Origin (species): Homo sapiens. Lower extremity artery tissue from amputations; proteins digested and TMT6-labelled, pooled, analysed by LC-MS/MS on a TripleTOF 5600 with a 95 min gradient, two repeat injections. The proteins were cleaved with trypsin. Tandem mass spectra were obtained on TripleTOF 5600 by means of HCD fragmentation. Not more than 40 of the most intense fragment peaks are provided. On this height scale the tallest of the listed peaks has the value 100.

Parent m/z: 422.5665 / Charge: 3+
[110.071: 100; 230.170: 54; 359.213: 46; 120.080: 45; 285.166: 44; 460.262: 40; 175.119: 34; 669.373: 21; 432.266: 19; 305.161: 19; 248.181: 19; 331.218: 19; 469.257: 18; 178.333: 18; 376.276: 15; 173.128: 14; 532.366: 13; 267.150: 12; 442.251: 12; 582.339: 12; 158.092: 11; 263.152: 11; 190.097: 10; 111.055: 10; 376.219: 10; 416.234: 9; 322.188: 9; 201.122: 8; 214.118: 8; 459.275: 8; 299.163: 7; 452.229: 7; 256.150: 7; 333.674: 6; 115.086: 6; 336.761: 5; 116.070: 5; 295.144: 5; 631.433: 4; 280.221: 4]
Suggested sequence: [TMT6plex]-ETHSLFFR
Match confidence: high, 99%
Intensity explained: 72%
Organism: Homo sapiens
Measured neutral mass: 1264.678 Da
Order taken from the database: none
What each peak is:
ion	m/z
imm H	110.071
imm F	120.080
y1-NH3	158.092
SL-CO internal	173.128
y1	175.119
SL internal	201.122
tag ion	230.170
FF-CO internal	267.150
FF internal	295.144
b3²⁺	299.163
y2-NH3	305.161
y2	322.188
a1	331.218
b4-H2O²⁺	333.674
b1	359.213
a2	432.266
b2-H2O	442.251
y3-NH3	452.229
b2	460.262
y3	469.257
y4	582.339
y5	669.373